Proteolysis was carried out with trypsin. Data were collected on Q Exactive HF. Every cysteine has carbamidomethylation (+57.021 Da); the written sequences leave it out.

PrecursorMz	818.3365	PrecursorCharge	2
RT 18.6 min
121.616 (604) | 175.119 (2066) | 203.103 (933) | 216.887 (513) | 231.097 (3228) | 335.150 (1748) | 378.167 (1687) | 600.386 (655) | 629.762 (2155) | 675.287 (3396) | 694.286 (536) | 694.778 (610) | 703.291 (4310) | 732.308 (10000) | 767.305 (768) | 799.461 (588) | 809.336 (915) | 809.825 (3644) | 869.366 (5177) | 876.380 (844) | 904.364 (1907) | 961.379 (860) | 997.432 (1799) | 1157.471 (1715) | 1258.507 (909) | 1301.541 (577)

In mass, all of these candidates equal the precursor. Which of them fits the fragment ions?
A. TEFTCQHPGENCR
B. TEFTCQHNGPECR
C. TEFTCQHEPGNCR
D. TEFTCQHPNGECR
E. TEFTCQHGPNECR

Pick E, TEFTCQHGPNECR. Matched ions (b and y): 14 for A, 14 for B, 14 for C, 14 for D and 16 for E.

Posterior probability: 99%
Peaks accounted for:
175.119  y1
203.103  a2
231.097  b2
335.150  y2
378.167  b3
629.762  y10^2+
675.287  y5
694.286  y11-H2O^2+
694.778  y11-NH3^2+
703.291  y11^2+
732.308  y6
767.305  b6
809.336  parent-H2O^2+
809.825  parent-NH3^2+
869.366  y7
904.364  b7
961.379  b8
997.432  y8
1157.471  y9
1258.507  y10
1301.541  b11